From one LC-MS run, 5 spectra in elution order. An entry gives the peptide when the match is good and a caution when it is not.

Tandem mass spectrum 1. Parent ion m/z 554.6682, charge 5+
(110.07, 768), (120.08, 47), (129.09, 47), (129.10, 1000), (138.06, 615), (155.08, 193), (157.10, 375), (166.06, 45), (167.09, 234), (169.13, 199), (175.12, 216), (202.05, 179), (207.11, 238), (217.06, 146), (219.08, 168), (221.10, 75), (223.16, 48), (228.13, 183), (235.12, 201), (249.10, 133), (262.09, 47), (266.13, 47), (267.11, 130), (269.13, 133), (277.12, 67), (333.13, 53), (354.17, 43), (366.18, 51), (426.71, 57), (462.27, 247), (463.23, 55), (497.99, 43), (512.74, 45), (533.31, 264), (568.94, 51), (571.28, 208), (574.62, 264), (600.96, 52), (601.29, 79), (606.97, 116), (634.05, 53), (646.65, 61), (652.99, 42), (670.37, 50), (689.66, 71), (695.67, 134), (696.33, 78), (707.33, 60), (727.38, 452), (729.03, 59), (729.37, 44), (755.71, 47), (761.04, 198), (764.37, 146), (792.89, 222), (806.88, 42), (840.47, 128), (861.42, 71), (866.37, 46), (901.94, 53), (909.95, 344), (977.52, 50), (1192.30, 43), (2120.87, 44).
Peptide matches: {"GVAM[+15.9949]NPVEHPHGGGNH[+57.0215]QHIGHASTVR": "about even, 55%"}
Neutral mass: 2768.305 Da
Ion assignments:
175.12: y1
462.27: y4
533.31: y5
670.37: y6
727.38: y7
840.47: y8
977.52: y9
764.37: y14^2+
792.89: y15^2+
861.42: y16^2+
574.62: y16^3+
909.95: y17^2+
606.97: y17^3+
695.67: y19^3+
761.04: y21^3+
157.10: b2
228.13: b3
129.10: a2
219.08: internal AM[+15.9949]
235.12: internal HP
249.10: internal EH-18
262.09: internal M[+15.9949]N
266.13: internal QH
267.11: internal EH
333.13: internal AM[+15.9949]N
366.18: internal VEH
463.23: internal PVEH
110.07: immonium H

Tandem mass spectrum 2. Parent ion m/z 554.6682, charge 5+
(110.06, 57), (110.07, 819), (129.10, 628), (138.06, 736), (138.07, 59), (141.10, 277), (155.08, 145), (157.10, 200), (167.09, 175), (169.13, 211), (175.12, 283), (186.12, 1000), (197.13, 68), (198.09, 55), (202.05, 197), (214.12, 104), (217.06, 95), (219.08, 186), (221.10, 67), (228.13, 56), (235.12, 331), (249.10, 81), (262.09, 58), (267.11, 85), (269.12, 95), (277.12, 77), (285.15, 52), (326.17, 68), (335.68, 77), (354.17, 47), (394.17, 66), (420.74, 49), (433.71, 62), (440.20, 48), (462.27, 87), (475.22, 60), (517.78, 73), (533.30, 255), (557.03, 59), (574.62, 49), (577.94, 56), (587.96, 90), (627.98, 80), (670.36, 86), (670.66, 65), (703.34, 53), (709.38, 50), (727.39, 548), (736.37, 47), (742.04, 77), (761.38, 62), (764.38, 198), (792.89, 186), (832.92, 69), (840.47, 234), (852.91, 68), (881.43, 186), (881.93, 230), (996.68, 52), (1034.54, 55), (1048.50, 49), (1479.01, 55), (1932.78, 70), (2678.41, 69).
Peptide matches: {"GVAM[+15.9949]NPVEHPHGGGNHQH[+57.0215]IGHASTVR": "less likely, 30%"}
Neutral mass: 2768.305 Da
Ion assignments:
175.12: y1
462.27: y4
533.30: y5
670.36: y6
335.68: y6^2+
727.39: y7
840.47: y8
420.74: y8^2+
517.78: y9^2+
764.38: y14^2+
792.89: y15^2+
574.62: y16^3+
157.10: b2
228.13: b3
1048.50: b10
709.38: y7-18
852.91: y16-17^2+
129.10: a2
169.13: internal PV-28
197.13: internal PV
219.08: internal AM[+15.9949]
235.12: internal HP
249.10: internal EH-18
262.09: internal M[+15.9949]N
267.11: internal EH
326.17: internal PVE
110.07: immonium H

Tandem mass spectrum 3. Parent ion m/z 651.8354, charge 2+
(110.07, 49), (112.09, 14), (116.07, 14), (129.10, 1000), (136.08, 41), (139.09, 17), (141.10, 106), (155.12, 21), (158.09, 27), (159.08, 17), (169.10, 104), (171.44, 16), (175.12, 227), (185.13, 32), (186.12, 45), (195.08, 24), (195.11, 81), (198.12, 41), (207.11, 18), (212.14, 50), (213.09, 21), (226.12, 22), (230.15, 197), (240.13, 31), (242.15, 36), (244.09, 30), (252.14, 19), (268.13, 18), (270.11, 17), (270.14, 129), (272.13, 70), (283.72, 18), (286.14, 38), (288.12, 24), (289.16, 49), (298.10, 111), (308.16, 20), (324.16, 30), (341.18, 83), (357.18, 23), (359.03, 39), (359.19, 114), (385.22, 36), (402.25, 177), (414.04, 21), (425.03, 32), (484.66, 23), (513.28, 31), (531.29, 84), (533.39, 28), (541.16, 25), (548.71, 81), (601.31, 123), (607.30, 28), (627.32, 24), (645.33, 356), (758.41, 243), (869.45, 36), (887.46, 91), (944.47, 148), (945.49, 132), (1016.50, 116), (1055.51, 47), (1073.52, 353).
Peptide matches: {"TKEE[+57.0215]INELNR": "more likely than not, 75%"}
Neutral mass: 1301.656 Da
Ion assignments:
175.12: y1
289.16: y2
402.25: y3
531.29: y4
645.33: y5
758.41: y6
1073.52: y8
601.31: y9^2+
230.15: b2
359.19: b3
158.09: y1-17
272.13: y2-17
385.22: y3-17
513.28: y4-18
627.32: y5-18
1055.51: y8-18
212.14: b2-18
341.18: b3-18
244.09: internal NE
357.18: internal INE
112.09: immonium R-17

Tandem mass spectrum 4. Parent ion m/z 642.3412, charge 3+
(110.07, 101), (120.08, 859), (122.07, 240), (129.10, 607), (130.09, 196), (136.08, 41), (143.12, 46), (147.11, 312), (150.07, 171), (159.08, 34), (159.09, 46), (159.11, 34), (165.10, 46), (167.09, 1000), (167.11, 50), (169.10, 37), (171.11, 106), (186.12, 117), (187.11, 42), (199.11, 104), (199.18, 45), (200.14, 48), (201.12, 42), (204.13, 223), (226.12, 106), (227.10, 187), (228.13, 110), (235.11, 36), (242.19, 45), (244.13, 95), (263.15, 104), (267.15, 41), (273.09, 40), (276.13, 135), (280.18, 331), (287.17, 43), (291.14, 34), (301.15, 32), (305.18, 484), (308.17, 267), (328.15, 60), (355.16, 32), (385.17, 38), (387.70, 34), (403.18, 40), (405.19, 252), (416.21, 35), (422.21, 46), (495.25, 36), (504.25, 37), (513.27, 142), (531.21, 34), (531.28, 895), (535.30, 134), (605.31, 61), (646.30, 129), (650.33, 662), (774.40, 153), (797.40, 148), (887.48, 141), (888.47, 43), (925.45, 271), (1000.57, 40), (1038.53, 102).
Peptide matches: {"[+57.0215]-HLNLDFQLIKDPETGK": "about even, 60%", "H[+57.0215]LNLDFQLIKDPETGK": "less likely, 15%"}
Localization is not certain.
Neutral mass: 1924.002 Da
Ion assignments under the best match:
147.11: y1
204.13: y2
305.18: y3
531.28: y5
646.30: y6
774.40: y7
387.70: y7^2+
887.48: y8
1000.57: y9
308.17: b2
422.21: b3
535.30: b4
650.33: b5
797.40: b6
925.45: b7
1038.53: b8
129.10: y1-18
130.09: y1-17
186.12: y2-18
187.11: y2-17
287.17: y3-18
416.21: y4-18
513.27: y5-18
405.19: b3-17
167.09: a1
280.18: a2
159.08: internal TG
199.11: internal PE-28
200.14: internal LN-28
227.10: internal PE
228.13: internal LN
242.19: internal IK
244.13: internal KD
276.13: internal FQ
328.15: internal PET
385.17: internal PETG
504.25: internal LDFQ
110.07: immonium H
120.08: immonium F

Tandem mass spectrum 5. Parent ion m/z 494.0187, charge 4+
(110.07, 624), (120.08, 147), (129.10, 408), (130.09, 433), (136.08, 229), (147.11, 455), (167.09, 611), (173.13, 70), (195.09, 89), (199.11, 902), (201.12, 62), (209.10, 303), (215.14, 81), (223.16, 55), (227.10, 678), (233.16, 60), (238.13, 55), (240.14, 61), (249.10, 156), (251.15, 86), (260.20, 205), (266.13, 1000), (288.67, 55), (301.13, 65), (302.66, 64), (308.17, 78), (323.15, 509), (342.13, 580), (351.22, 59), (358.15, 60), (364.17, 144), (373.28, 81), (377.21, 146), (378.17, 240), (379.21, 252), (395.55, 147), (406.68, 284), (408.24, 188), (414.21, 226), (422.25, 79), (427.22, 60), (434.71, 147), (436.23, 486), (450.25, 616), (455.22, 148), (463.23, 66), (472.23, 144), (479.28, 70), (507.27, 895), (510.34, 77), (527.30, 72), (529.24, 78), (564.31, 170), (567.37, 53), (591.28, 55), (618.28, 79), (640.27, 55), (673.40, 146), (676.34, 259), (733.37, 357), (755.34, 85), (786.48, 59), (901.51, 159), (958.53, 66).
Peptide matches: {"[+57.0215]-AHGLAPEIPEDLYHLIK": "about even, 40%", "AH[+57.0215]GLAPEIPEDLYHLIK": "less likely, 30%"}
Localization is not certain.
Neutral mass: 1972.046 Da
Ion assignments under the best match:
147.11: y1
260.20: y2
373.28: y3
510.34: y4
673.40: y5
786.48: y6
901.51: y7
564.31: y9^2+
266.13: b2
323.15: b3
436.23: b4
507.27: b5
302.66: b6^2+
733.37: b7
129.10: y1-18
130.09: y1-17
238.13: a2
408.24: a4
479.28: a5
167.09: internal HG-28
195.09: internal HG
199.11: internal PE-28
223.16: internal HL-28
227.10: internal PE
251.15: internal HL
301.13: internal YH
308.17: internal HGL
342.13: internal PED
379.21: internal HGLA
414.21: internal LYH
527.30: internal LYHL
529.24: internal DLYH
618.28: internal PEDLY
755.34: internal PEDLYH
110.07: immonium H
136.08: immonium Y

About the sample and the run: Organism of origin: Arabidopsis thaliana. Conditions of this sample: material: seedlings, 3 days old; strain: Col-0; genotype: pACTIN2::FLAG-eL18y transgenic; extract: anti-FLAG immunoprecipitate; method: in-gel digest, nanoLC-MS/MS Q Exactive. Cleaved with trypsin. Peptides were fragmented with HCD.